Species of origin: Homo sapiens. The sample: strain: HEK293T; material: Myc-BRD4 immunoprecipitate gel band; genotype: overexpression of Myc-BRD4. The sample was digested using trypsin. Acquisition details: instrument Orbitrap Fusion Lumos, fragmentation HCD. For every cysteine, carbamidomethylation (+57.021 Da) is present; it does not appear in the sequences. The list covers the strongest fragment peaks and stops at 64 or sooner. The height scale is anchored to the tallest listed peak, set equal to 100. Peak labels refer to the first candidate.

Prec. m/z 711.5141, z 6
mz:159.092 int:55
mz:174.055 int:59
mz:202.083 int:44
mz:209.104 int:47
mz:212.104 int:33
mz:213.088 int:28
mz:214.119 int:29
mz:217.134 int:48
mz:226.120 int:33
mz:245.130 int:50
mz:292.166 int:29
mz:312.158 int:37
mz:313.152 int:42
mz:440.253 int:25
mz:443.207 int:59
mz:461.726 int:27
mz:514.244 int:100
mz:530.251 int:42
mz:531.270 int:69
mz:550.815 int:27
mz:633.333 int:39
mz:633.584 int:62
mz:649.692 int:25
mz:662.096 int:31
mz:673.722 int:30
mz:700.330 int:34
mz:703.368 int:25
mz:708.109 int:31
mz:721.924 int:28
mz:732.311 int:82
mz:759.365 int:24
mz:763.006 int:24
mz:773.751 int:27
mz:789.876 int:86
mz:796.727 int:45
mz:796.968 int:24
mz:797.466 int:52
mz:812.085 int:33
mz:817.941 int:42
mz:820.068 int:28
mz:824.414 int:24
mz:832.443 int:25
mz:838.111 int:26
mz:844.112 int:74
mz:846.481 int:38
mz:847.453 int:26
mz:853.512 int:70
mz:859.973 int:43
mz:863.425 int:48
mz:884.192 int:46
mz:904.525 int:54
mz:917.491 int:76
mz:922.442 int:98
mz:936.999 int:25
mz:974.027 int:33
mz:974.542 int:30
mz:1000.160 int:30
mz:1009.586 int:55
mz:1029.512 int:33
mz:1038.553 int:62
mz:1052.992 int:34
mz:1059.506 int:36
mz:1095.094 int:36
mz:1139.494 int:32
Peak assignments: imm W = 159.09 | b2 = 209.10 | int(PVD) = 312.16 | int(KPVD) = 440.25 | b4 = 443.21 | y8(2+) = 461.73 | b5 = 514.24 | y9(2+) = 530.25 | b6 = 732.31 | b13(2+) = 789.88 | y21(3+) = 820.07 | y8 = 922.44 | y9 = 1059.51 | b9 = 1139.49
Call: HAAYAW[+31.9898]PFYKPVDVEALGLHDYCDIIKHPMDMSTIK
Confidence in the match: tentative, 40%
Precursor neutral mass: 4263.041 Da